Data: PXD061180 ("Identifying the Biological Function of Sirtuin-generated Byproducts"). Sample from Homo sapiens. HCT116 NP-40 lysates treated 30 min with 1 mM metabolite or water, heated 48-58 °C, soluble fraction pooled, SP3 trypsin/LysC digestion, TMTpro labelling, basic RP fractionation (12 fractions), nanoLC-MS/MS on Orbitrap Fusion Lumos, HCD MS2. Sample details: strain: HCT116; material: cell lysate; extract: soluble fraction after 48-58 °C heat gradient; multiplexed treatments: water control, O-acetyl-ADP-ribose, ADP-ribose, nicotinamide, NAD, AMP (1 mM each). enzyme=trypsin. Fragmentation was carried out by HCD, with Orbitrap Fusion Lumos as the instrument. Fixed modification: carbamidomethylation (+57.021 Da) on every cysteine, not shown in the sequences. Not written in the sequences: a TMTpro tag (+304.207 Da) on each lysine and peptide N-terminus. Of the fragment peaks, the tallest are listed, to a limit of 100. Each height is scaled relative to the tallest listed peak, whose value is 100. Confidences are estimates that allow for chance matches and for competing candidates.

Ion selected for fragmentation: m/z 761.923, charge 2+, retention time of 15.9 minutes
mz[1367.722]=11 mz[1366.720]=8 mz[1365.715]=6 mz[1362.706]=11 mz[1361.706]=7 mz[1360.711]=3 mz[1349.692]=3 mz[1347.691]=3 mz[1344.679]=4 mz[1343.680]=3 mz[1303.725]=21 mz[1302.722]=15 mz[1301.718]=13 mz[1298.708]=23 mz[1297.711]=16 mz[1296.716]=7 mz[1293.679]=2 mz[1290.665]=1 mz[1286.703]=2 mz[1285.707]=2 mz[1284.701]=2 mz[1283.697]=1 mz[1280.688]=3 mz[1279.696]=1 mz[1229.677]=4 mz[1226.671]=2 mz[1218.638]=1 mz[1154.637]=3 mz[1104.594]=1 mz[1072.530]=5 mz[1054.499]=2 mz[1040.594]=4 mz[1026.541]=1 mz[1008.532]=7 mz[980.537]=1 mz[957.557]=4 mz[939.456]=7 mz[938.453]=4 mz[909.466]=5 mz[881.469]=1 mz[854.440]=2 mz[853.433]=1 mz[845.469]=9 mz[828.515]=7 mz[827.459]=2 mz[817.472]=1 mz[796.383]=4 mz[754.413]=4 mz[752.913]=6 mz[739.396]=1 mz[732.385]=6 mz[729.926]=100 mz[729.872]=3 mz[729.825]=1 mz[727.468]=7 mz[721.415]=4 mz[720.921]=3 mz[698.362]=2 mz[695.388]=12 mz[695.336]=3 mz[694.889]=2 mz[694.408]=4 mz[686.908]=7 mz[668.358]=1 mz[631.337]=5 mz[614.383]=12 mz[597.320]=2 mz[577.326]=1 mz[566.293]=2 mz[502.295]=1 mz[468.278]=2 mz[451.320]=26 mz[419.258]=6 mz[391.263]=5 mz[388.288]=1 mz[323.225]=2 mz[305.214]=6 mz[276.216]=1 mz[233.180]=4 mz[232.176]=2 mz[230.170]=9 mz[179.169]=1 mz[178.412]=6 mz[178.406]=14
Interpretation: NM[Oxidation]ETLYK, 99%
PTMs: oxidation on M2
Elemental formula: C55[13C]14H113N11[15N]4O20S
Theoretical neutral mass: 1521.8358 Da
Matched intensity: 44%
Backbone bonds with an ion: 6 of 6
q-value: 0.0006
Species: Homo sapiens
Measured neutral mass: 1521.831 Da
Cleavage: one end was not made by the enzyme
Order not shown by the fragments: none
Fragment annotation: 451.320 y1+, 614.383 y2+, 727.468 y3+, 828.515 y4+, 957.557 y5+, 1104.594 y6+, 419.258 b1+, 566.293 b2+, 695.336 b3+, 796.383 b4+, 909.466 b5+, 1072.530 b6+, 1040.594 y6-CH4SO+, 502.295 b2-CH4SO+, 631.337 b3-CH4SO+, 732.385 b4-CH4SO+, 845.469 b5-CH4SO+, 1008.532 b6-CH4SO+, 391.263 a1+, 881.469 a5+, 729.926 prec-CH4SO++, 752.913 prec-H2O++, 305.214 intact tag